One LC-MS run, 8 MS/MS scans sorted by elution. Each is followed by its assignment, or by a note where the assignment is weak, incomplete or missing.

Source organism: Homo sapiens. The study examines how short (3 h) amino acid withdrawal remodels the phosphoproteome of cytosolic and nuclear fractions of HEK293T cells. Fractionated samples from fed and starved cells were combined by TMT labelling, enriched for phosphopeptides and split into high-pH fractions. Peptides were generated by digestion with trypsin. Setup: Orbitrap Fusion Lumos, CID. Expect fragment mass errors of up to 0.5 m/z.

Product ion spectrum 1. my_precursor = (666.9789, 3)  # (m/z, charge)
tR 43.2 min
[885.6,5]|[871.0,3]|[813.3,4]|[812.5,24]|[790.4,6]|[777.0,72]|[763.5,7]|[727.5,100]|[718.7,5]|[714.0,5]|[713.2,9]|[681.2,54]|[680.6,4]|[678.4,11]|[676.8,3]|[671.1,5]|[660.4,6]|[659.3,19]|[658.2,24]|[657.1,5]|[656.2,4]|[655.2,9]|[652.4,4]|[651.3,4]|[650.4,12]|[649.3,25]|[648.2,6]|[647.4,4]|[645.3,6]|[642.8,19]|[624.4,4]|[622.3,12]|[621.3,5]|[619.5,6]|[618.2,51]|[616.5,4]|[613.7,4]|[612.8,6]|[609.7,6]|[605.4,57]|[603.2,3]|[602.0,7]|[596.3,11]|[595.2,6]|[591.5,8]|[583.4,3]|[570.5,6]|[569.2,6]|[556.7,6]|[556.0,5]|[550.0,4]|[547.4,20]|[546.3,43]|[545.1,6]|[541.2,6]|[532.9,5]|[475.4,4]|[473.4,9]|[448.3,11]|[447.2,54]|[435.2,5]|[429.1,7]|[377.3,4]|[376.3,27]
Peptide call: (+229.16)-DHSDS(+79.97)DDQMLVAK(+229.16)
Posterior probability: 80%
Alternative assignments: (+229.16)-DHS(+79.97)DSDDQMLVAK(+229.16) [20%]
These differ only in where the modification sits.
Organism: Homo sapiens
Assigned peaks for the leading candidate: 376.3 is y1 | 447.2 is y2 | 546.3 is y3 | 790.4 is y5 | 658.2 is y9++ | 569.2 is b3 | 605.4 is b8++ | 727.5 is b10++ | 777.0 is b11++ | 812.5 is b12++ | 649.3 is y9-H2O++ | 596.3 is b8-H2O++ | 678.4 is b10-H3PO4++ | 763.5 is b12-H3PO4++ | 448.3 is y2 13C | 547.4 is y3 13C

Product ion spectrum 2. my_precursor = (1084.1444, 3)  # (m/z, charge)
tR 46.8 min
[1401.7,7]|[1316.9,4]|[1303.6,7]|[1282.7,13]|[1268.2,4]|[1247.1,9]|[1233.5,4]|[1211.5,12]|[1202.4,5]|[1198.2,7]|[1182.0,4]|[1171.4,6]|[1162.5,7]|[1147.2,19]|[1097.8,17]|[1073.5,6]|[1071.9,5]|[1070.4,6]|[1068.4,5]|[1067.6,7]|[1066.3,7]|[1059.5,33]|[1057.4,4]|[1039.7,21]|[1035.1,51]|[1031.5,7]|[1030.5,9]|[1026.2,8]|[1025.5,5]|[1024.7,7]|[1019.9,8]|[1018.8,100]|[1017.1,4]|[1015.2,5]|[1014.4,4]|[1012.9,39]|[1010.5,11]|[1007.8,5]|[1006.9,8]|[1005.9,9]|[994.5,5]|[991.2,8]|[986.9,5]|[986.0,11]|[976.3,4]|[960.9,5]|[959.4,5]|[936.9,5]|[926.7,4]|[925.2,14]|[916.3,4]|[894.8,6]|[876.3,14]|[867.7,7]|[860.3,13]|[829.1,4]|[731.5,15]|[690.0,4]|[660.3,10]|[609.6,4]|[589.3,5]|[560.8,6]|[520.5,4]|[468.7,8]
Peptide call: (+229.16)-SK(+229.16)FDS(+79.97)DEEEEDTENVEAAS(+79.97)SGK(+229.16)
Posterior probability: 50%
Alternative assignments: (+229.16)-S(+79.97)K(+229.16)FDSDEEEEDTENVEAAS(+79.97)SGK(+229.16) [30%]; (+229.16)-SK(+229.16)FDS(+79.97)DEEEEDTENVEAASS(+79.97)GK(+229.16) [10%]; (+229.16)-S(+79.97)K(+229.16)FDSDEEEEDTENVEAASS(+79.97)GK(+229.16) [5%]
These differ only in where the modification sits.
Organism: Homo sapiens
Assigned peaks for the leading candidate: 1057.4 is y8 | 1171.4 is y9 | 1401.7 is y11 | 1017.1 is y16++ | 925.2 is b11++ | 1097.8 is b14++ | 1147.2 is b15++ | 1211.5 is b16++ | 1247.1 is b17++ | 589.3 is y4-H3PO4 | 660.3 is y5-H3PO4 | 731.5 is y6-H3PO4 | 860.3 is y7-H3PO4 | 959.4 is y8-H3PO4 | 1073.5 is y9-H3PO4 | 560.8 is b6-H3PO4++ | 690.0 is b8-H3PO4++ | 876.3 is b11-H3PO4++ | 1162.5 is b16-H3PO4++ | 1198.2 is b17-H3PO4++ | 1233.5 is b18-H3PO4++ | 1316.9 is b19-H3PO4++ | 1282.7 is b18++ or y10-H2O

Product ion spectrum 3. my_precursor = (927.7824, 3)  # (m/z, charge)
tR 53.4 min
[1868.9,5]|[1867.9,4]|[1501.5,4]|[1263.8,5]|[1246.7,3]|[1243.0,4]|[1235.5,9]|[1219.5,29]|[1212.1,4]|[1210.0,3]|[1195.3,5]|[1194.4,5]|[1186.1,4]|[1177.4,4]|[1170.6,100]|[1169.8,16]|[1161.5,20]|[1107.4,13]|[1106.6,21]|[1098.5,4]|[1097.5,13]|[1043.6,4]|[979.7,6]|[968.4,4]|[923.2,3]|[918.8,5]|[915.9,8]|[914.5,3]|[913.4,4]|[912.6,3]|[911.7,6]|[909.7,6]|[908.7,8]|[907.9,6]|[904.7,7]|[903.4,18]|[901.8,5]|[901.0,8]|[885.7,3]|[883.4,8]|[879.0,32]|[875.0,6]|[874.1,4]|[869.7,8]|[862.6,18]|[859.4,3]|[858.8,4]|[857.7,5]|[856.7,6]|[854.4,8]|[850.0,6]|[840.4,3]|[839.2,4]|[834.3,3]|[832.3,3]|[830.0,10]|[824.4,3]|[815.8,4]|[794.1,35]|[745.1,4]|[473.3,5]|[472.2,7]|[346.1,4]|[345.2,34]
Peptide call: (+229.16)-DPGPPRPPAGATQDEELQGS(+79.97)PLSR
Posterior probability: 98%
Precursor mass error: -2.9 ppm
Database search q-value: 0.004
Organism: Homo sapiens
Assigned peaks: 472.2 is y4 | 824.4 is y7 | 834.3 is y15++ | 1170.6 is y22++ | 1219.5 is y23++ | 345.2 is b1 | 794.1 is b14++ | 923.2 is b16++ | 979.7 is b17++ | 968.4 is y9-H3PO4 | 1161.5 is y22-H2O++ | 1106.6 is b20-H3PO4++ | 1212.1 is b22-H3PO4++ | 1097.5 is y10-H3PO4 or b9-NH3

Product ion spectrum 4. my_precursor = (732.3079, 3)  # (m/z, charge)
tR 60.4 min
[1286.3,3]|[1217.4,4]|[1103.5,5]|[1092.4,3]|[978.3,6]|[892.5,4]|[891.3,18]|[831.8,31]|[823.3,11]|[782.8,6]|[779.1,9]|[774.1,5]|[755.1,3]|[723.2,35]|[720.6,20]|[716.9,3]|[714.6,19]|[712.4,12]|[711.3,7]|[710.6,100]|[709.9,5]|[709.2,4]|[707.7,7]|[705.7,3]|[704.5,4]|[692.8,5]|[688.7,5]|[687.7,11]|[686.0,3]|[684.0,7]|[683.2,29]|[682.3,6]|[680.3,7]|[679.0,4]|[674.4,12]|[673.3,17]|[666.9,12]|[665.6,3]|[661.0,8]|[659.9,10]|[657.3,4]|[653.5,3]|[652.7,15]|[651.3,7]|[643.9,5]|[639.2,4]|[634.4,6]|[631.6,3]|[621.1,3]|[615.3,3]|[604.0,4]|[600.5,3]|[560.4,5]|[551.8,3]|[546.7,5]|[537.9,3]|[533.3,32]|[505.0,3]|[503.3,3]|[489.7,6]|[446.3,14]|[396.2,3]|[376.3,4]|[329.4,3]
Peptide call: (+229.16)-S(+79.97)ANNT(+79.97)PENSPNFPNFR
Posterior probability: 90%
Precursor mass error: -3.0 ppm
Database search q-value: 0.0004
Organism: Homo sapiens
Assigned peaks: 533.3 is y4 | 680.3 is y5 | 891.3 is y7 | 446.3 is y7++ | 978.3 is y8 | 489.7 is y8++ | 1092.4 is y9 | 546.7 is y9++ | 659.9 is y11++ | 1103.5 is b7 | 1217.4 is b8 | 831.8 is b12++ | 779.1 is b5-H3PO4 | 560.4 is b8-H3PO4++ | 1286.3 is b9-H2O | 709.2 is b11-H3PO4++ | 782.8 is b12-H3PO4++ | 652.7 is b9++ or b10-H3PO4++ | 892.5 is y7 13C

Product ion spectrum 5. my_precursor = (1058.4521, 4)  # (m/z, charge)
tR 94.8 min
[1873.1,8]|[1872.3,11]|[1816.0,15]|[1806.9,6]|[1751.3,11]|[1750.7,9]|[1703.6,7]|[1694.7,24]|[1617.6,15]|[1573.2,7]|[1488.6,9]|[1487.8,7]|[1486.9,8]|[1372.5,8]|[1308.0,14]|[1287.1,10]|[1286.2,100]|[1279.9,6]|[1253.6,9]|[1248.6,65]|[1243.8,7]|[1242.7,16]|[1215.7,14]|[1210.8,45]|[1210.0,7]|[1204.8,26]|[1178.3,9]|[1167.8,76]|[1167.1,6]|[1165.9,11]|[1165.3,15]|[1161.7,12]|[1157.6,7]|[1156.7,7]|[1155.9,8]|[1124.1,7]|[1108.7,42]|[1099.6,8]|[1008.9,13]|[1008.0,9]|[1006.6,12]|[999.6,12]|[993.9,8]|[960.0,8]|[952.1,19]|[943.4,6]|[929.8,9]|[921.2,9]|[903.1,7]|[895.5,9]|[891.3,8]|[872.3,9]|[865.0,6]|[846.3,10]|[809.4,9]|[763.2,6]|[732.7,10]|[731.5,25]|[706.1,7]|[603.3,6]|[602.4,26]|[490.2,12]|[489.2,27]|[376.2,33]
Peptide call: (+229.16)-ISRTDSFSSM(+15.99)TSDSDTTS(+79.97)PTGQQPS(+79.97)DAFPEDSSK(+229.16)
Posterior probability: 10%
Alternative assignments: (+229.16)-ISRTDSFSSM(+15.99)TSDSDTTS(+79.97)PTGQQPSDAFPEDSS(+79.97)K(+229.16) [10%]; (+229.16)-ISRTDSFSSM(+15.99)TSDSDTTS(+79.97)PTGQQPSDAFPEDS(+79.97)SK(+229.16) [5%]
These differ only in where the modification sits.
Assigned peaks for the leading candidate: 376.2 is y1 | 891.3 is y6 | 1488.6 is y11 | 952.1 is y15++ | 1242.7 is y20++ | 1286.2 is y21++ | 1210.8 is b9 | 1165.3 is b19++ | 1215.7 is b20++ | 1308.0 is b22++ | 1372.5 is b23++ | 903.1 is y15-H3PO4++

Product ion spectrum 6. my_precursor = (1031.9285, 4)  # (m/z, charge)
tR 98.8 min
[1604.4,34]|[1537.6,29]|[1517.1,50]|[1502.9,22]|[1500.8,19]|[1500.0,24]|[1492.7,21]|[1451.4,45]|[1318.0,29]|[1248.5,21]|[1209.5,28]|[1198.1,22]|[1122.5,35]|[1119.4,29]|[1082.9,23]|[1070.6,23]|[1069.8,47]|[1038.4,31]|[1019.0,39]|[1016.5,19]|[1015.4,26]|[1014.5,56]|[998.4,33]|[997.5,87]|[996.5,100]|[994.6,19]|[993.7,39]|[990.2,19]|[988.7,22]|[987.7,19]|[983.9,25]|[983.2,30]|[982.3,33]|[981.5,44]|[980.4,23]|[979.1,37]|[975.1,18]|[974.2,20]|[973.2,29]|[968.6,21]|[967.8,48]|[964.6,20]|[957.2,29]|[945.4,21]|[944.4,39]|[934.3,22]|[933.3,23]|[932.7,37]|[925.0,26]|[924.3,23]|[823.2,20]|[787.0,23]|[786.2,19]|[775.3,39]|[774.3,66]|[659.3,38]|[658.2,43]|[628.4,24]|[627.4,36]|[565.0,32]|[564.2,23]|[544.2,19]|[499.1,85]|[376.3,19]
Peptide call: (+229.16)-DNPAFS(+79.97)M(+15.99)LNDSDDDVIYGS(+79.97)DYEEMPLQNGQAIR
Posterior probability: 30%
Alternative assignments: (+229.16)-DNPAFSM(+15.99)LNDS(+79.97)DDDVIYGS(+79.97)DYEEMPLQNGQAIR [25%]; (+229.16)-DNPAFS(+79.97)M(+15.99)LNDSDDDVIYGSDY(+79.97)EEMPLQNGQAIR [10%]; (+229.16)-DNPAFSM(+15.99)LNDS(+79.97)DDDVIYGSDY(+79.97)EEMPLQNGQAIR [10%]
These differ only in where the modification sits.
Assigned peaks for the leading candidate: 544.2 is y5 | 658.2 is y6 | 786.2 is y7 | 996.5 is y9 | 564.2 is y10++ | 944.4 is y16++ | 627.4 is b4 | 774.3 is b5 | 1038.4 is b16++ | 1119.4 is b17++ | 1500.0 is b23++ | 1198.1 is y21-H3PO4++ | 924.3 is b6-NH3 | 1082.9 is y18++ or y19-H3PO4++ | 775.3 is b5 13C

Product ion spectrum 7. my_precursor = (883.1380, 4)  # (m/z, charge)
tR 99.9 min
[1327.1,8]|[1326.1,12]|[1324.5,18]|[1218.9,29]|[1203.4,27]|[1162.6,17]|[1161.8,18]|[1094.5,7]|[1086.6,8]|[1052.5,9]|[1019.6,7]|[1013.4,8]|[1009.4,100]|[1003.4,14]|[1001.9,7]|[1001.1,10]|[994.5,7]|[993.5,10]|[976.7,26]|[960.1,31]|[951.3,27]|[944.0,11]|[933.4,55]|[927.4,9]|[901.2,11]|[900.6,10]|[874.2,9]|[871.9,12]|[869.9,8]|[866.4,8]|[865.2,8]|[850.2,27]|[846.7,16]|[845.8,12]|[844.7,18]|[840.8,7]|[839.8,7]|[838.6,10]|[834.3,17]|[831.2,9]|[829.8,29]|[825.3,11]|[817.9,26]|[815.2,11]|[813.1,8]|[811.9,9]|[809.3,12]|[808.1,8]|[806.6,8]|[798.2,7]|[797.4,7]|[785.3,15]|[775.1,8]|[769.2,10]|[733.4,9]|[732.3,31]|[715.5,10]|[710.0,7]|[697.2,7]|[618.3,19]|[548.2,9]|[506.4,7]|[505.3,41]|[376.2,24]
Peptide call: (+229.16)-MADHLEGLS(+79.97)SDDEETS(+79.97)TDITNFNLEK(+229.16)
Posterior probability: 20%
Alternative assignments: (+229.16)-MADHLEGLSS(+79.97)DDEETS(+79.97)TDITNFNLEK(+229.16) [15%]; (+229.16)-MADHLEGLS(+79.97)S(+79.97)DDEETSTDITNFNLEK(+229.16) [10%]; (+229.16)-MADHLEGLS(+79.97)SDDEET(+79.97)STDITNFNLEK(+229.16) [10%]
These differ only in where the modification sits.
Assigned peaks for the leading candidate: 376.2 is y1 | 505.3 is y2 | 618.3 is y3 | 732.3 is y4 | 993.5 is y6 | 1094.5 is y7 | 1161.8 is b18++ | 1218.9 is b19++ | 1326.1 is b21++ | 806.6 is b13-H3PO4++ | 506.4 is y2 13C | 994.5 is y6 13C

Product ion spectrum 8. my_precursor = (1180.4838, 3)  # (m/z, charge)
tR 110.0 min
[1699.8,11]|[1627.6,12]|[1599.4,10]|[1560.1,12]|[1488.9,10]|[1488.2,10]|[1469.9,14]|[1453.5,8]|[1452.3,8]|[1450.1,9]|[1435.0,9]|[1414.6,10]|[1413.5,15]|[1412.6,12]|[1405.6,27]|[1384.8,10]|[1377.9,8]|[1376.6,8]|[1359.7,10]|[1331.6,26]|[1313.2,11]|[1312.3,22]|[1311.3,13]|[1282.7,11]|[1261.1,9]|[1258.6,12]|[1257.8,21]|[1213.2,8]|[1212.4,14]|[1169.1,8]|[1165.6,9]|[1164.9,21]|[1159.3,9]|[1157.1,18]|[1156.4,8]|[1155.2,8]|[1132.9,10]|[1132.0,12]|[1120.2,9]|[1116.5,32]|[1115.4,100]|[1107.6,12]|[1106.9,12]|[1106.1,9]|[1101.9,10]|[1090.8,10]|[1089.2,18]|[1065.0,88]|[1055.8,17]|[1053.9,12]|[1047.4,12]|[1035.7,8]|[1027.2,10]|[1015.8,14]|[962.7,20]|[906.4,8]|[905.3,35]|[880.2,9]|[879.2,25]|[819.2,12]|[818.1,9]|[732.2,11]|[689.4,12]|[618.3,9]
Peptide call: (+42.01)-MNGEEEFFDAVTGFDSDNSS(+79.97)GEFSEANQK(+229.16)
Posterior probability: 50%
Alternative assignments: (+42.01)-MNGEEEFFDAVTGFDSDNS(+79.97)SGEFSEANQK(+229.16) [15%]; (+42.01)-MNGEEEFFDAVTGFDSDNSSGEFS(+79.97)EANQK(+229.16) [10%]; (+42.01)-MNGEEEFFDAVTGFDS(+79.97)DNSSGEFSEANQK(+229.16) [10%]
These differ only in where the modification sits.
Organism: Homo sapiens
Assigned peaks for the leading candidate: 618.3 is y3 | 689.4 is y4 | 1405.6 is y10 | 962.7 is y15++ | 1115.4 is y18++ | 1164.9 is y19++ | 1257.8 is y21++ | 732.2 is b6 | 879.2 is b7 | 1212.4 is b10 | 1311.3 is b11 | 905.3 is y6 or y14++ | 1412.6 is b12 or b26-H3PO4++ | 880.2 is b7 13C | 1213.2 is b10 13C